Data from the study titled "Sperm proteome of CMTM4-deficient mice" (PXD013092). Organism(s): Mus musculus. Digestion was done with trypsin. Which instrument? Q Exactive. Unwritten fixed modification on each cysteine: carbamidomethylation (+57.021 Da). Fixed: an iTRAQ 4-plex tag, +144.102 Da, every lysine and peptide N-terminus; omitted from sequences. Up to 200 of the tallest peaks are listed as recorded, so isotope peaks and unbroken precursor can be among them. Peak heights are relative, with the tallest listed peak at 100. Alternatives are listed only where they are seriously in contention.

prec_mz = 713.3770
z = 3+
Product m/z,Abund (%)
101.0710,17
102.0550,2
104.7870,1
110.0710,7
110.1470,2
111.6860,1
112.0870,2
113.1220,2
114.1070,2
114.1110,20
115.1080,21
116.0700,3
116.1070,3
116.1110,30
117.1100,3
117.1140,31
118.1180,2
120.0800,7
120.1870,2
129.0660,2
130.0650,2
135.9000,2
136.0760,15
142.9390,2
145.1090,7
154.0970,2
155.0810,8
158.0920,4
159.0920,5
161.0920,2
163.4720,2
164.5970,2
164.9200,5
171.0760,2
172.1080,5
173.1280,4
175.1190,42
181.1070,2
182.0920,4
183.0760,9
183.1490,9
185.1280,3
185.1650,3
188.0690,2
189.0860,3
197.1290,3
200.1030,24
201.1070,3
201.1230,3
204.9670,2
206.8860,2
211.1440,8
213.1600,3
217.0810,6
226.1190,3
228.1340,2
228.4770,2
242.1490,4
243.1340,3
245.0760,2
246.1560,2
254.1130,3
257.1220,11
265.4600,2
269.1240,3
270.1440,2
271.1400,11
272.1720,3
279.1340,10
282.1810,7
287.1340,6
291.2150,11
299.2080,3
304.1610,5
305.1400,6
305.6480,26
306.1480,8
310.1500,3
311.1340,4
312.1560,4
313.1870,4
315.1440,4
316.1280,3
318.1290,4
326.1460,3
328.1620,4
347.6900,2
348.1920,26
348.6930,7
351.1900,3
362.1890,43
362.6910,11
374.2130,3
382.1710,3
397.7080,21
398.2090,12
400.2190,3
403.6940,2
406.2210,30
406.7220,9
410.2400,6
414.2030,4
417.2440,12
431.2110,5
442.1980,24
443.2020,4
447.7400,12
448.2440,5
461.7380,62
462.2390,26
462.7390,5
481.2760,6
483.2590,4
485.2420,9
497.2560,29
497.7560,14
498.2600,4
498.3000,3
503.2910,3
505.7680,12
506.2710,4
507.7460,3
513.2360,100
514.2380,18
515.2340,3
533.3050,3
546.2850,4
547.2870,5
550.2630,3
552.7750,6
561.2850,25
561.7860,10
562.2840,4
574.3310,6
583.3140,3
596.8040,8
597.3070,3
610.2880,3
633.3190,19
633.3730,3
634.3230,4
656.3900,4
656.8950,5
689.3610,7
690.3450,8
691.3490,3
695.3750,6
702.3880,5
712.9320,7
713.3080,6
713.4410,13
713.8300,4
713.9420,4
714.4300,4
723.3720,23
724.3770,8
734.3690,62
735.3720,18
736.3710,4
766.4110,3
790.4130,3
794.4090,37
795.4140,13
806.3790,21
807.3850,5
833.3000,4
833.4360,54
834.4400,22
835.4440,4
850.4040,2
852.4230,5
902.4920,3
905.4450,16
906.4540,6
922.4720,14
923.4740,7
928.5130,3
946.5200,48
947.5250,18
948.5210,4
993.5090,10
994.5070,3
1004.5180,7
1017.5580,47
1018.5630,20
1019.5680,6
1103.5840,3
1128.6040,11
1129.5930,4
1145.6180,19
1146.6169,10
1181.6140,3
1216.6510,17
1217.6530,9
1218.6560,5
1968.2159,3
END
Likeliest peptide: CHAPLAQAQALVTSELER (prob. 0.99)
Chemical formula: C88[13C]3H152N27[15N]O29S
Share of listed intensity explained: 75%
Cleavages seen: 17 of 17
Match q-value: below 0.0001
Source protein: Protein FAM136A (Fam136a, Q9CR98)
Protein positions: 57-74
Protein's organism: Mus musculus
Stretches of unproven order: none
Fragment annotation: 175.1190 y1 +R, 304.1610 y2 +E, 417.2440 y3 +L, 546.2850 y4 +E, 633.3190 y5 +S, 734.3690 y6 +T, 833.4360 y7 +V, 946.5200 y8 +L, 1017.5580 y9 +A, 1145.6180 y10 +Q, 1216.6510 y11 +A, 305.1400 b1 +C, 442.1980 b2 +H, 513.2360 b3 +A, 257.1220 b3++, 610.2880 b4 +P, 305.6480 b4++, 723.3720 b5 +L, 362.1890 b5++, 794.4090 b6 +A, 397.7080 b6++, 922.4720 b7 +Q, 461.7380 b7++, 993.5090 b8 +A, 497.2560 b8++, 561.2850 b9++ +Q, 596.8040 b10++ +A, 158.0920 y1-NH3, 287.1340 y2-NH3, 400.2190 y3-NH3, 928.5130 y8-H2O, 905.4450 b7-NH3, 552.7750 b9-NH3++, 414.2030 a2, 485.2420 a3, 695.3750 a5, 766.4110 a6, 161.0920 int. TS-CO, 171.0760 int. TS-H2O, 172.1080 int. AQ-CO, 173.1280 int. VT-CO, 183.1490 int. PL-CO, 185.1280 int. LA, 185.1650 int. LV-CO, 189.0860 int. TS, 200.1030 int. AQ, 201.1230 int. VT, 211.1440 int. PL, 213.1600 int. LV, 217.0810 int. SE, 243.1340 int. EL, 271.1400 int. AQA, 282.1810 int. APL, 313.1870 int. LAQ, 318.1290 int. TSE, 328.1620 int. QAQ, 410.2400 int. PLAQ, 431.2110 int. TSEL, 481.2760 int. PLAQA, 101.0710 immonium Q, 102.0550 immonium E, 110.0710 immonium H, 112.0870 immonium R-NH3, 145.1090 tag ion, 114.1070 tag reporter, 114.1110 tag reporter, 115.1080 tag reporter, 116.1070 tag reporter, 116.1110 tag reporter, 117.1100 tag reporter, 117.1140 tag reporter, 118.1180 tag reporter iso1, 201.1070 int. AQ iso1, 306.1480 b4++ iso1, 362.6910 b5++ iso1, 398.2090 b6++ iso1, 443.2020 b2 iso1, 462.2390 b7++ iso1, 462.7390 b7++ iso2, 497.7560 b8++ iso1, 498.2600 b8++ iso2, 514.2380 b3 iso1, 561.7860 b9++ iso1, 562.2840 b9++ iso2, 597.3070 b10++ iso1, 634.3230 y5 iso1, 724.3770 b5 iso1, 735.3720 y6 iso1, 736.3710 y6 iso2, 795.4140 b6 iso1, 834.4400 y7 iso1, 835.4440 y7 iso2, 906.4540 b7-NH3 iso1, 923.4740 b7 iso1, 947.5250 y8 iso1, 948.5210 y8 iso2, 994.5070 b8 iso1, 1018.5630 y9 iso1, 1019.5680 y9 iso2, 1146.6169 y10 iso1, 1217.6530 y11 iso1, 1218.6560 y11 iso2